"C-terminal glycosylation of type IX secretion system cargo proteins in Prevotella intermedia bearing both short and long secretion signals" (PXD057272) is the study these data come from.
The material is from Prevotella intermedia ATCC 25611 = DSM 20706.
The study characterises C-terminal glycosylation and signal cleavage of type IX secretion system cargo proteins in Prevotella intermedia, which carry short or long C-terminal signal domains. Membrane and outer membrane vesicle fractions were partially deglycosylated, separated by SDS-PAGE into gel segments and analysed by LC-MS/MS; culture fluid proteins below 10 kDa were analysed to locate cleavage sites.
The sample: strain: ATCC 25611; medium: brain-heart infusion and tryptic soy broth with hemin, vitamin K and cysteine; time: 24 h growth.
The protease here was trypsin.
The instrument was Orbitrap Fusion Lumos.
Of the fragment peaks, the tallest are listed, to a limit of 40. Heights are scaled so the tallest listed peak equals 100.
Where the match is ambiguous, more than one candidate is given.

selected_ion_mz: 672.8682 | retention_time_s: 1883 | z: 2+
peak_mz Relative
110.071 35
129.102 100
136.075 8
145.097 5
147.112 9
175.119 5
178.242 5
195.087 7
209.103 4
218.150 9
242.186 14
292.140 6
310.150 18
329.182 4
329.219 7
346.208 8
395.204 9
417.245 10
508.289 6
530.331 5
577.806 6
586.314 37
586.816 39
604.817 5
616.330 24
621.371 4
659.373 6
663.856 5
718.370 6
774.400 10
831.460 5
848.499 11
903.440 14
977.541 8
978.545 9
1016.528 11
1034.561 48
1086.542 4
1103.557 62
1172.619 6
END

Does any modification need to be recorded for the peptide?
Yes, modified as follows: deamidation on Q7.

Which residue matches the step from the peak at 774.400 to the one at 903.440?
With a residue mass of 129.043, glutamate (E) matches the gap of 129.040.

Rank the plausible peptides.
#1 IKSLEDQ[Deamidated]LAQAK (confidence 90%)

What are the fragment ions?
* 129.102 = y1-H2O
* 1103.557 = y10
* 616.330 = y11++
* 242.186 = b2
* 903.440 = y8
* 1016.528 = y9
* 417.245 = y4
* 774.400 = y7
* 218.150 = y2
* 147.112 = y1
* 346.208 = y3
* 329.219 = b3
* 659.373 = y6
* 530.331 = y5
* 329.182 = y3-NH3

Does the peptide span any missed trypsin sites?
After K2; 1 in total.

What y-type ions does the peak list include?
y1, y2, y3, y4, y5, y6, y7, y8, y9, y10 and y11.

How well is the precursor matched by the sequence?
Using the theoretical m/z of 672.8721, one obtains an error of -5.8 ppm.

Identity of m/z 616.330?
The m/z 616.330 peak is y11++, meaning the last 11 residues (KSLEDQLAQAK), charge 2+.